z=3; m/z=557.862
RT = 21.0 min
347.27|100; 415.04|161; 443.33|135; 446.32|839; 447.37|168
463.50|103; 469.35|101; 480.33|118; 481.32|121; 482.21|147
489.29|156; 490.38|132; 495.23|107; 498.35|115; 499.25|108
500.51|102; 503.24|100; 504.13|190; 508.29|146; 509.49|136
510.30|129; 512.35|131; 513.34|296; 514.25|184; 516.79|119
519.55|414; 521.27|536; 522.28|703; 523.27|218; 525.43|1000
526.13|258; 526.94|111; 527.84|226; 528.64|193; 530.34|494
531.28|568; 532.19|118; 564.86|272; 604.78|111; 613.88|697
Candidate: HTDDEM[Oxidation]T[Phospho]GY[Phospho]VATR (70%); HT[Phospho]DDEM[Oxidation]TGY[Phospho]VATR (10%); HT[Phospho]DDEM[Oxidation]T[Phospho]GYVATR (5%); none of these (15%)
Too few site-determining ions to place the modification firmly.
Protein: Mitogen-activated protein kinase 14 (MAPK14, Q16539)
Residues: 174-186
Species: Homo sapiens
Neutral mass: 1670.564 Da
Fragment assignments under the best match: 347.27 is y3; 443.33 is b8-H3PO4++; 446.32 is y4; 447.37 is y4 M+1; 525.43 is p-H3PO4+++; 564.86 is b9-H3PO4++; 613.88 is b9++

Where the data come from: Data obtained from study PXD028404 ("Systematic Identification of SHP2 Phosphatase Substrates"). Material from Homo sapiens was analysed. The study identifies direct substrates of the tyrosine phosphatase SHP2 (PTPN11) by combining three phosphoproteomic experiments in SHP2-knockout HEK293 cells re-expressing wild-type or substrate-trapping (C459S/D425A) SHP2 after EGF stimulation. The experiments are pull-down of the trapping mutant complex, global phosphotyrosine profiling, and an in vitro dephosphorylation assay of vanadate-released trapped substrates. DOK1 pull-downs were used for validation. The sample: strain: HEK293 SHP2 knockout; material: cells; genotype: SHP2 C459S/D425A substrate-trapping mutant; treatment: EGF; extract: global, PT66 phosphotyrosine antibody and PolyMAC enrichment. The protein sample was treated with trypsin for digestion. Spectra were acquired by CID fragmentation; the instrument was LTQ Orbitrap Velos. Fragment m/z values are accurate only to about 0.5.